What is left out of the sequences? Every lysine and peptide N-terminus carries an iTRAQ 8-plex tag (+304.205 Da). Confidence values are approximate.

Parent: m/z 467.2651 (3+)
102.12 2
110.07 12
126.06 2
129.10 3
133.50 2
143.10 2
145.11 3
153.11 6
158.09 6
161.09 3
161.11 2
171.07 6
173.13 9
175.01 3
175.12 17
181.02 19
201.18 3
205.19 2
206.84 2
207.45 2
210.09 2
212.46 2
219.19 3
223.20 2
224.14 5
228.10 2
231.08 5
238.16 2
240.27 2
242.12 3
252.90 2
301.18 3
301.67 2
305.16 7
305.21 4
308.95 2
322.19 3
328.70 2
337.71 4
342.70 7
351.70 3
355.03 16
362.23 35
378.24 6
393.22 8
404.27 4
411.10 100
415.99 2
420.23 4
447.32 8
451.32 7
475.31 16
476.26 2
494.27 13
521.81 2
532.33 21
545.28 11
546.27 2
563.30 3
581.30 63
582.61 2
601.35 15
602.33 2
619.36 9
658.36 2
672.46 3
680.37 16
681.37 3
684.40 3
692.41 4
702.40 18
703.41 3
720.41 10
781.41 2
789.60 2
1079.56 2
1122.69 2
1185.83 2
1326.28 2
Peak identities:
* 175.12 = y1 +R
* 322.19 = y2 +F
* 393.22 = y3 +A
* 494.27 = y4 +T
* 581.30 = y5 +S
* 680.37 = y6 +V
* 781.41 = y7 +T
* 362.23 = b1 +G
* 475.31 = b2 +L
* 532.33 = b3 +G
* 619.36 = b4 +S
* 720.41 = b5 +T
* 158.09 = y1-NH3
* 305.16 = y2-NH3
* 476.26 = y4-H2O
* 563.30 = y5-H2O
* 601.35 = b4-H2O
* 702.40 = b5-H2O
* 447.32 = a2
* 305.21 = intact tag
Call: GLGSTVSTAFR
Confidence: almost certain, 99%
Modifications: only the fixed ones | Elemental formula: C54[13C]7H102N17[15N]O19 | Theoretical neutral mass: 1398.7774 Da | Mass error: -2.8 ppm | Bonds covered: 10 of 10 | Protein's organism: Phaeodactylum tricornutum | Residues the ladder does not order: none

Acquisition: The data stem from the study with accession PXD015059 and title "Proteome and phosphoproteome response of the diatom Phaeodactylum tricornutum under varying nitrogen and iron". Organism(s): Phaeodactylum tricornutum. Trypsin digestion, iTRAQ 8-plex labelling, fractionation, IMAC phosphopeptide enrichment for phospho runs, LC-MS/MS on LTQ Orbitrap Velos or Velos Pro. Protein cleavage by trypsin. Acquisition was done on LTQ Orbitrap Velos.